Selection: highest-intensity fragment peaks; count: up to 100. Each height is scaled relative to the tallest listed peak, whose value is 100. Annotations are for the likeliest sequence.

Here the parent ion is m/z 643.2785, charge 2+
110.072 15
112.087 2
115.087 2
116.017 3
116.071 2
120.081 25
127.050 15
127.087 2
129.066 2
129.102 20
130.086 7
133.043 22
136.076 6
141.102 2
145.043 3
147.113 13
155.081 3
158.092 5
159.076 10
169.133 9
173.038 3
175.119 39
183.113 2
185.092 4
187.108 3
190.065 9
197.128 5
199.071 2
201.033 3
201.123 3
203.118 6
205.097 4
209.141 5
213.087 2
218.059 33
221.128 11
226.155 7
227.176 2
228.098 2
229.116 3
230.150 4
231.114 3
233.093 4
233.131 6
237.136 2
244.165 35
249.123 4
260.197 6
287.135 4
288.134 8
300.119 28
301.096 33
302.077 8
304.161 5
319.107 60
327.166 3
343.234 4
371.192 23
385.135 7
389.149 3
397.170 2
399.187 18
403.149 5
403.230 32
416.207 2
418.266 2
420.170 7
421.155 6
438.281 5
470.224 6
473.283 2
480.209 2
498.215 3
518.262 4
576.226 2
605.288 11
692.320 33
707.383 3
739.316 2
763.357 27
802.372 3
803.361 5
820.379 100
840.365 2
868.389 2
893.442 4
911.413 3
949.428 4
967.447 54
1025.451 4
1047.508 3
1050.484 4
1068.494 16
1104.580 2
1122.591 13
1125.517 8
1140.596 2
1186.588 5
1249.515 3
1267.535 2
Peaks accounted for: 175.119 = y1+, 304.161 = y2+, 403.230 = y3+, 518.262 = y4+, 605.288 = y5+, 692.320 = y6+, 763.357 = y7+, 820.379 = y8+, 967.447 = y9+, 1068.494 = y10+, 1125.517 = y11+, 218.059 = b2+, 319.107 = b3+, 158.092 = y1-NH3+, 287.135 = y2-NH3+, 802.372 = y8-H2O+, 949.428 = y9-H2O+, 1050.484 = y10-H2O+, 301.096 = b3-H2O+, 576.226 = b6-H2O+, 133.043 = a1+, 190.065 = a2+, 129.066 = int. GA, 159.076 = int. GT, 201.123 = int. VE-CO, 205.097 = int. FG, 221.128 = int. TF-CO, 229.116 = int. VE, 231.114 = int. TF-H2O, 249.123 = int. TF, 112.087 = imm(R-NH3), 120.081 = imm(F)
Peptide call: C[Carbamidomethyl]GTFGASSDVER
ID confidence: 99%
Alternatives: none
PTMs: carbamidomethylation on C1 | Formula: C51H80N16O21S | Calculated monoisotopic mass: 1284.5405 Da | Share of listed intensity explained: 58% | Backbone bonds with an ion: 11 of 11 | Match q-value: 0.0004 | Order not fixed by the main ion series: none

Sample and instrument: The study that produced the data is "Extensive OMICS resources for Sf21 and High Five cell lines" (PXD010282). The study's record names Spodoptera frugiperda and Trichoplusia ni. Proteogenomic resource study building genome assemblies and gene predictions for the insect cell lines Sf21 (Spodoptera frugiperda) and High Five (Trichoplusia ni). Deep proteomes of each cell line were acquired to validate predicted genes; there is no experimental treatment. Experimental condition: strain: Sf21; material: cells; extract: tryptic peptides, high pH reversed-phase prefractionated; method: MaxQuant Andromeda peak list, HCD FTMS. Proteolytic enzyme: trypsin. Fragment peaks have been charge-reduced to 1+ wherever their charge could be determined.